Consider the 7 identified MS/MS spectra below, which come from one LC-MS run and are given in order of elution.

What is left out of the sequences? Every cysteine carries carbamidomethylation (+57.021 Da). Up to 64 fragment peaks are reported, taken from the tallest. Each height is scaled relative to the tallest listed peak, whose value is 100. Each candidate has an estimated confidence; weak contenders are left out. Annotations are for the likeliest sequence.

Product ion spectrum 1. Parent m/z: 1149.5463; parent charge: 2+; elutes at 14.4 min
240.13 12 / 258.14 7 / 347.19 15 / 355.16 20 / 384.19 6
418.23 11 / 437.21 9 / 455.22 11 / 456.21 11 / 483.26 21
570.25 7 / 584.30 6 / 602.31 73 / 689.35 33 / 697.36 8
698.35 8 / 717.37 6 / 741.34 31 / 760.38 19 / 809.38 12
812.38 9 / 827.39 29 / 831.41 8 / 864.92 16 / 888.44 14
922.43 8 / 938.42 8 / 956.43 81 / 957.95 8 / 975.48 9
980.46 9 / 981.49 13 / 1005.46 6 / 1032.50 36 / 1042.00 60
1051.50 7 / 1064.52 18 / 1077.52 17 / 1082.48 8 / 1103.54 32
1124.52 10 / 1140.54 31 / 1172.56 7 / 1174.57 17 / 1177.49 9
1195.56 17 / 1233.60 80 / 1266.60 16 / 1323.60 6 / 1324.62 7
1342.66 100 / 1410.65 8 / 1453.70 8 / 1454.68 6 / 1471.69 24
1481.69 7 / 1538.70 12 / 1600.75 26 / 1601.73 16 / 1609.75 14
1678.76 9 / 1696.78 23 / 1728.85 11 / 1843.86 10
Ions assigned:
y16 1342.66
b10 956.43
y6 602.31
y23^2 1042.00
y12 1032.50
y7 689.35
y13 1103.54
p-H2O^2 1140.54
b9 827.39
y18 1600.75
y17 1471.69
b20 1696.78
internal-PAADK 483.26
internal-PAAD 355.16
y8 760.38
y14 1174.57
y24^2 1077.52
b13 1195.56
y19^2 864.92
b14 1266.60
y3 347.19
y10 888.44
b19 1609.75
internal-APA 240.13
b9-H2O 809.38
b18 1538.70
y19 1728.85
y4 418.23
b6 455.22
internal-PSAAE 456.21
y20 1843.86
b12 1124.52
b6-H2O 437.21
b20-H2O 1678.76
y11 975.48
b8 698.35
y9 831.41
y21^2 957.95
b10-H2O 938.42
y20^2 922.43
b16 1410.65
y17-H2O 1453.70
b7 570.25
b15 iso1 1324.62
y2-H2O 258.14
y17-NH3 1454.68
y6-H2O 584.30
b5 384.19
b15 1323.60
Hits:
* GSAPAADKEEPAAAGSGAASPSAAEK: 99%
Monoisotopic mass: 2297.0771 Da | Explained intensity: 80% | Protein match: Myristoylated alanine-rich C-kinase substrate (MARCKS, P29966) | Protein positions: 62-87 | Stretches of unproven order: G1-S2, P4-A5, P11-A12, P21-S22, A24-K26

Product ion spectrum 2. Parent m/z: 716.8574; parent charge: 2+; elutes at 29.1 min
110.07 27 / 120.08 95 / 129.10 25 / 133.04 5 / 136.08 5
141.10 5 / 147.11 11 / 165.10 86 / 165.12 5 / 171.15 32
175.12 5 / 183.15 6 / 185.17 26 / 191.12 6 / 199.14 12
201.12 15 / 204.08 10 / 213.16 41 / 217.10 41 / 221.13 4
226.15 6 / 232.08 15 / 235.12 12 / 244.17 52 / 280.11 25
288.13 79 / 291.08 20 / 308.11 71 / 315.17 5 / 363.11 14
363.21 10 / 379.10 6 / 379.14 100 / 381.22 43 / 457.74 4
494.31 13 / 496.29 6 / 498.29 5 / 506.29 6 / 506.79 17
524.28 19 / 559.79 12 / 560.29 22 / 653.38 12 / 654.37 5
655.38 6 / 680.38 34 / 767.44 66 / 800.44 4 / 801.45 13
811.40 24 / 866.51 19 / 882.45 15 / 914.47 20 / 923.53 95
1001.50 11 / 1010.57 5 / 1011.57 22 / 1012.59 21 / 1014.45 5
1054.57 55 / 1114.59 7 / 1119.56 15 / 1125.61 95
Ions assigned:
b3 379.14
y9 923.53
y11 1125.61
imm. F 120.08
b2 308.11
y7 767.44
y10 1054.57
y2 244.17
y3 381.22
internal-VI 213.16
imm. H 110.07
internal-VI-CO 185.17
a2 280.11
y1-H2O 129.10
y8 866.51
internal-CA 232.08
internal-CAM 363.11
y4 494.31
internal-HP 235.12
y1 147.11
internal-CA-CO 204.08
y3-H2O 363.21
y2-H2O 226.15
imm. C(cam) 133.04
Hits:
* FCAMGVSSVIHPK: 99%
Monoisotopic mass: 1431.7003 Da | Explained intensity: 59% | Protein match: Oxygen-dependent coproporphyrinogen-III oxidase, mitochondrial (CPOX, P36551) | Protein positions: 238-250 | Stretches of unproven order: F1-C2, S7-V9

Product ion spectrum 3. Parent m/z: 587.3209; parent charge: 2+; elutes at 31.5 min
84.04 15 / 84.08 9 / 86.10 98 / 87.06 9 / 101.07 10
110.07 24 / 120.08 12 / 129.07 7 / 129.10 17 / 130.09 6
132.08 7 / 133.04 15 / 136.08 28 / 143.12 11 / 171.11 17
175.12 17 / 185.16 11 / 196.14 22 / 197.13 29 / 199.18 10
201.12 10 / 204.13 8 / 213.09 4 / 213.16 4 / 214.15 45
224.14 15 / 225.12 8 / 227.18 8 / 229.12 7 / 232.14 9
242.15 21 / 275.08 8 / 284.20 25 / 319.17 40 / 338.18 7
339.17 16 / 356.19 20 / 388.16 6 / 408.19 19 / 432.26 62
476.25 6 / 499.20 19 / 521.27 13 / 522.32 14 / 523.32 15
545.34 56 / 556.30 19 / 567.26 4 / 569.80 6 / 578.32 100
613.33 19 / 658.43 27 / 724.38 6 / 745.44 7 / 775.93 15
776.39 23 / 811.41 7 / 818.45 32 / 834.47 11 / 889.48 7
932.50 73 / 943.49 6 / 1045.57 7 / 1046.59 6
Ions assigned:
p-H2O^2 578.32
imm. L/I 86.10
y8 932.50
y4 432.26
y5 545.34
a2 214.15
y3 319.17
y7 818.45
y6 658.43
b2 242.15
b3 356.19
b4-NH3 499.20
y1 175.12
b3-NH3 339.17
imm. Q-NH3 84.04
b2-H2O 224.14
imm. C(cam) 133.04
a1 101.07
internal-LL-CO 199.18
internal-LS 201.12
imm. N 87.06
y2 232.14
internal-NC 275.08
b2-NH3 225.12
internal-LL 227.18
y9 1045.57
b3-H2O 338.18
b6-H2O 724.38
internal-LNC 388.16
Hits:
* QLNCLLLSGR: 90%
Monoisotopic mass: 1172.6336 Da | Explained intensity: 63% | Protein match: WD repeat-containing protein 74 (WDR74, Q6RFH5) | Protein positions: 313-322 | Stretches of unproven order: none

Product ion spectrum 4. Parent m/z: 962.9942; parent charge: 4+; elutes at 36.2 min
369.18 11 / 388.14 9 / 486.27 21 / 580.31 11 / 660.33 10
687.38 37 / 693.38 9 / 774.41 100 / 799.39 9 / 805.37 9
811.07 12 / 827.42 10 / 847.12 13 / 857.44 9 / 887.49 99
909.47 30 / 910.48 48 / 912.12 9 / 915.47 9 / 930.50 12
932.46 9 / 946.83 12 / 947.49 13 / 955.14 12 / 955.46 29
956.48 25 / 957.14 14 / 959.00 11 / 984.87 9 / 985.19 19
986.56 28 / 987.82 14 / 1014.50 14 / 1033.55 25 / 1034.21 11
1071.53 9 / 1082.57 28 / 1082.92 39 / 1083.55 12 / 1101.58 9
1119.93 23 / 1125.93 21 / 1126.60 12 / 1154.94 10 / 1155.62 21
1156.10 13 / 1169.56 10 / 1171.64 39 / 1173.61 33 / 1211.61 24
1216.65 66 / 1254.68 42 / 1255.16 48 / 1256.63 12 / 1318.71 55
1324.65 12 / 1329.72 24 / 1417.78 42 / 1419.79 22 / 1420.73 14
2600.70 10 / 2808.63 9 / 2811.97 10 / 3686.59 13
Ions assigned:
y7 774.41
y8 887.49
y12 1318.71
y23^2 1254.68
y13 1417.78
y11 1171.64
y6 687.38
y9 986.56
y29^3 1082.57
y28^3 1033.55
y21^2 1155.62
b27^3 987.82
b23-H2O^2 1256.63
y26^3 946.83
b22^3 811.07
b25^3 912.12
Hits:
* DTNGSQFFITTKPTPHLDGHHVVFGQVISGQEVVR as its M+1 isotope: 90%
Monoisotopic mass: 3846.9442 Da | Explained intensity: 41% | Protein match: Peptidyl-prolyl cis-trans isomerase G (PPIG, Q13427) | Protein positions: 118-152 | Stretches of unproven order: D1-Q6, F8-I9, T10-K12, P13-T14, P15-V22, G30-R35

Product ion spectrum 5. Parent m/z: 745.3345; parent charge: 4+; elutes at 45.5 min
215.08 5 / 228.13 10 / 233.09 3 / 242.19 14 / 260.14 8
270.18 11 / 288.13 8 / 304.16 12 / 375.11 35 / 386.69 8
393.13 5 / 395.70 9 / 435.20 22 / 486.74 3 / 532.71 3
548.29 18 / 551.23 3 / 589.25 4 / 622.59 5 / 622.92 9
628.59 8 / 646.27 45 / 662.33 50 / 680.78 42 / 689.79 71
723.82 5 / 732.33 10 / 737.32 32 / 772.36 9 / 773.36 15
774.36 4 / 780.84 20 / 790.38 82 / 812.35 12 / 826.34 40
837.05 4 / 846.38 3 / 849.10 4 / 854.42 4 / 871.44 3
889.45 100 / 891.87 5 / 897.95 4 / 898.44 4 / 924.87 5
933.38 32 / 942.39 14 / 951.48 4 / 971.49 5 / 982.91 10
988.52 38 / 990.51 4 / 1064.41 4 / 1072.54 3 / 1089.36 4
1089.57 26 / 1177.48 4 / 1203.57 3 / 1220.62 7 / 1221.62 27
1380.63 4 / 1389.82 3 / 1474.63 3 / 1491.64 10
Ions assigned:
y7 889.45
y6 790.38
y5 662.33
y8 988.52
internal-CMT-H2O 375.11
y9 1089.57
y3 435.20
y4 548.29
y6-NH3 773.36
y2 304.16
internal-IN 228.13
y6^2 395.70
y6-H2O^2 386.69
y10 1220.62
y8-NH3 971.49
internal-MT-H2O 215.08
internal-CMT 393.13
y11 1380.63
internal-MT 233.09
y9-NH3 1072.54
y7-H2O 871.44
Hits:
* [+43.0058]-M[+15.9949]GFCTDREDINSLCMTVVQNLMER: 85%
Monoisotopic mass: 2977.2861 Da | Explained intensity: 47% | Protein match: Hydroxymethylglutaryl-CoA synthase, cytoplasmic (HMGCS1, Q01581) | Protein positions: 56-79 | Stretches of unproven order: M1-L13, E23-R24

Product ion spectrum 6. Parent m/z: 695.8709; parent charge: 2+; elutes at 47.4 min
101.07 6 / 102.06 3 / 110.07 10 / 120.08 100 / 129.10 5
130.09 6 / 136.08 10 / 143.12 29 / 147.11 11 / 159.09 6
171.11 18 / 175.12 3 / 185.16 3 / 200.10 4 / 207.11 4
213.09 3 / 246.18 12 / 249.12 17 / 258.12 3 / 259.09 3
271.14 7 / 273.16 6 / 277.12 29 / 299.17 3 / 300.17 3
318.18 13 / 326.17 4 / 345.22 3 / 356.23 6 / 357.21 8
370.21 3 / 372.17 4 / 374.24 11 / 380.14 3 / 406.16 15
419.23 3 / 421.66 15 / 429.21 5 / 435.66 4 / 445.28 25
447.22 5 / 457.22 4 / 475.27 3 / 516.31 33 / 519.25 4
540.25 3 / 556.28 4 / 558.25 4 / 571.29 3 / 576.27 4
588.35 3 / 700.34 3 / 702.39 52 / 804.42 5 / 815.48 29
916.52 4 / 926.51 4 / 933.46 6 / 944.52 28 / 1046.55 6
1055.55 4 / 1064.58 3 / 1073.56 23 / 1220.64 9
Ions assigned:
imm. F 120.08
y6 702.39
y5 516.31
y7 815.48
a2 143.12
internal-FE 277.12
y8 944.52
y4 445.28
y9 1073.56
b2 171.11
internal-FE-CO 249.12
internal-FEE 406.16
b3 318.18
y2 246.18
y1 147.11
y3 374.24
y10 1220.64
y3-NH3 357.21
internal-AAQ 271.14
y3-H2O 356.23
imm. Q 101.07
imm. W 159.09
y1-NH3 130.09
b4 447.22
y1-H2O 129.10
b4-H2O 429.21
internal-WAAQ 457.22
internal-AQ 200.10
y9-H2O 1055.55
internal-LFEE 519.25
b5 576.27
y8-H2O 926.51
internal-EEL 372.17
b5-H2O 558.25
internal-EE 259.09
b3-H2O 300.17
internal-AAQV 370.21
internal-WA 258.12
a4 419.23
imm. E 102.06
internal-AQV 299.17
Hits:
* GLFEELWAAQVK: 99%
Monoisotopic mass: 1389.7293 Da | Explained intensity: 84% | Protein match: Threonine--tRNA ligase, mitochondrial (TARS2, Q9BW92) | Protein positions: 37-48 | Stretches of unproven order: G1-L2

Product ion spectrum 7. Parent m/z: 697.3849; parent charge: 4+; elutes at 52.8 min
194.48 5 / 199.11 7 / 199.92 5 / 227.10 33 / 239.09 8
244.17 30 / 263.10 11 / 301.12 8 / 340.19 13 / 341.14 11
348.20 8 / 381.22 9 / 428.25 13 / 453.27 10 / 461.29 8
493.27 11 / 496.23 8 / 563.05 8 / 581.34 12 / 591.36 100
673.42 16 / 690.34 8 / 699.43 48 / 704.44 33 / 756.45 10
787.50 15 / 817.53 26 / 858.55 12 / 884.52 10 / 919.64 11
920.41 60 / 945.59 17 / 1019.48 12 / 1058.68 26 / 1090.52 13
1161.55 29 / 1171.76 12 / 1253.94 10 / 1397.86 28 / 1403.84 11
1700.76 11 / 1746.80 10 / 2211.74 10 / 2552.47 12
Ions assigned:
y5 591.36
b8 920.41
y12^2 699.43
internal-PE 227.10
y6 704.44
y2 244.17
b11 1161.55
y12 1397.86
y7 817.53
y9 1058.68
y8 945.59
b4 428.25
internal-PEL 340.19
b10 1090.52
b9 1019.48
y10 1171.76
internal-DF 263.10
internal-NPE 341.14
y13^2 756.45
internal-PELL 453.27
y3 381.22
internal-PLH 348.20
b6 690.34
internal-LPLH 461.29
internal-PE-CO 199.11
Hits:
* GKEIDFDDVAAINPELLQLLPLHPK as its M+1 isotope: 90%
Monoisotopic mass: 2784.5062 Da | Explained intensity: 75% | Protein match: Kinesin-like protein KIF2C (KIF2C, Q99661) | Protein positions: 53-77 | Stretches of unproven order: G1-I4, D5-F6, P14-E15, P21-L22, P24-K25

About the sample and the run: The sample was obtained from Homo sapiens. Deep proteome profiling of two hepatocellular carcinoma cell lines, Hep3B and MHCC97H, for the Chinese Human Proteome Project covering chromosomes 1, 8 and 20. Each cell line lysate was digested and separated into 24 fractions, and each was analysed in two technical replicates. Conditions of this sample: run type: fraction series; strain: Hep3B; material: cells; health: hepatocellular carcinoma; method: Q Exactive, data-dependent LC-MS/MS; fraction: fraction 14. Fragment ions were generated by HCD.